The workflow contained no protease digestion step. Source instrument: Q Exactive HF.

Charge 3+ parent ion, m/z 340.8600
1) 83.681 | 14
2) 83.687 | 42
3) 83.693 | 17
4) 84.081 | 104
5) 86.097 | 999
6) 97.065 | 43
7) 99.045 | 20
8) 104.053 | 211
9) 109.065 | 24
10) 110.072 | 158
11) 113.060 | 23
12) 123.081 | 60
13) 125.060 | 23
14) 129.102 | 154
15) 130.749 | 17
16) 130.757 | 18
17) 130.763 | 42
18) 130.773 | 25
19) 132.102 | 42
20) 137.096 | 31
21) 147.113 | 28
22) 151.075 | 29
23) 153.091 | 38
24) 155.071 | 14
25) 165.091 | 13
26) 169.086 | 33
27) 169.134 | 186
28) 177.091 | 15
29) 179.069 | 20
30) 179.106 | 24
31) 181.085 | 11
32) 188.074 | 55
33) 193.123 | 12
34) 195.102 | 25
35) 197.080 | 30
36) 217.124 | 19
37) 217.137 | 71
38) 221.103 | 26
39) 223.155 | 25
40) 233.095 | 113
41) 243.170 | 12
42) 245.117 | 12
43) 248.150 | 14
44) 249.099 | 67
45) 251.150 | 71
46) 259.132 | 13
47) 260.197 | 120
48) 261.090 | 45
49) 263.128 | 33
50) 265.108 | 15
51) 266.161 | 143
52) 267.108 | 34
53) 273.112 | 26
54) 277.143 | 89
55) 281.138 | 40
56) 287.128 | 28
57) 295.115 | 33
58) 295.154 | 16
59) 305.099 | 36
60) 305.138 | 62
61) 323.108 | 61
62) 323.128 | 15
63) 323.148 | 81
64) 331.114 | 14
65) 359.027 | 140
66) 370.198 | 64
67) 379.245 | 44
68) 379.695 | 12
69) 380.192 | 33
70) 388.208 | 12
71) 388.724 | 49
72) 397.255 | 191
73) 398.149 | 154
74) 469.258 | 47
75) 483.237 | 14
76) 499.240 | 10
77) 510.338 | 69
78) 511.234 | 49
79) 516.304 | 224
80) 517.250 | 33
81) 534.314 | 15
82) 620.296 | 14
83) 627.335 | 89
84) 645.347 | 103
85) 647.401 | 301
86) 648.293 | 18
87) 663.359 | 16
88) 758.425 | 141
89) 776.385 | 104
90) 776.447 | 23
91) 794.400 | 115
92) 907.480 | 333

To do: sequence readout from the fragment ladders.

Neutral mass 1019.558 Da (precursor m/z 340.8600, 3+).

y ladder as read from the C-terminus, with water plus a proton (19.018) as the base:
y1 132.102: +113.084 = L/I
y2 260.197: +128.095 = K
y3 397.255: +137.058 = H
y4 510.338: +113.083 = L/I
y5 647.401: +137.063 = H
y6 776.447: +129.046 = E
y7 907.480: +131.033 = M
Step from the final y ion to the whole peptide (MH+): 113.09 = L/I

The match is LMEHIHKL (calculated mass 1019.559 Da). Telling L from I takes more than these masses.

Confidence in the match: 0.99
Annotation: {"K-NH3 immonium": 84.08, "L/I immonium": 86.10, "M immonium": 104.05, "H immonium": 110.07, "y_1+": 132.10, "a_2+": 217.14, "internal HI-CO": 223.16, "internal ME-CO": 233.10, "y_2-NH3+": 243.17, "internal EH-H2O": 249.10, "internal HI": 251.15, "y_2+": 260.20, "internal ME": 261.09, "internal HK": 266.16, "internal EH": 267.11, "y_3-H2O+": 379.25, "internal EHI": 380.19, "internal HIH": 388.21, "y_6++": 388.72, "y_3+": 397.26, "internal MEH": 398.15, "a_4+": 483.24, "y_4+": 510.34, "b_4+": 511.23, "internal HIHK": 516.30, "internal EHIH": 517.25, "y_5+": 647.40, "y_6-H2O+": 758.43, "y_6+": 776.45, "y_7+": 907.48}